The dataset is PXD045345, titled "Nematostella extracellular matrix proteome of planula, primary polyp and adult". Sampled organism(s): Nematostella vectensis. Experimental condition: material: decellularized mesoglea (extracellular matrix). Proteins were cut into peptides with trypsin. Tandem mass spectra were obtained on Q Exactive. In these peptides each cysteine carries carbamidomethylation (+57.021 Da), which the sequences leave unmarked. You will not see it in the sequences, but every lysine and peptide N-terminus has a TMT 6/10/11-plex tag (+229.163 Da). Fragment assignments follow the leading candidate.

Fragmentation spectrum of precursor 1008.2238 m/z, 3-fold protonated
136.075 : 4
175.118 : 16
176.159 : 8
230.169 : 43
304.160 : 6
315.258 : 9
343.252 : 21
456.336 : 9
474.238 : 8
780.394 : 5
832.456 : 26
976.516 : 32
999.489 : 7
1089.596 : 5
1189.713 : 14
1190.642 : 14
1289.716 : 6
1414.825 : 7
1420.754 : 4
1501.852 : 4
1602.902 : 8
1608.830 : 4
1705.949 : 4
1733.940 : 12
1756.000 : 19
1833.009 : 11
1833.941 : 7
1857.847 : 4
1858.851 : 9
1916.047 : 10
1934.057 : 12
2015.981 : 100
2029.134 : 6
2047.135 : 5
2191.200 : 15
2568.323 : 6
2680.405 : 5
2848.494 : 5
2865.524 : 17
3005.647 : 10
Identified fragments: 136.08 [imm. Y] | 175.12 [y1] | 230.17 [whole tag] | 315.26 [a1] | 343.25 [b1] | 456.34 [b2] | 780.39 [y6] | 832.46 [b6] | 976.52 [y8] | 1089.60 [y9] | 1189.71 [b7] | 1190.64 [y10] | 1289.72 [y11] | 1414.83 [b9] | 1420.75 [y12] | 1501.85 [b10] | 1602.90 [b11] | 1608.83 [y14] | 1705.95 [a12] | 1733.94 [b12] | 1833.01 [b13] | 1833.94 [y16] | 1916.05 [b14-H2O] | 1934.06 [b14] | 2029.13 [b15-H2O] | 2047.14 [b15] | 2191.20 [y17] | 2680.41 [y22]
Interpretation: LLSSSDKPQSTMVTLPVYLNQSR (0.99)
Modifications: only the fixed ones; Theoretical neutral mass: 3021.6575 Da; Explained intensity: 62%; Cleavages seen: 13 of 22; Protein: Dynein heavy chain, cytoplasmic (NEMVEDRAFT_v1g241316, A7RXA1); Organism: Nematostella vectensis; Observed mass: 3021.650 Da; Residues the ladder does not order: S3-D6, P8-Q9, P16-V17, Y18-S22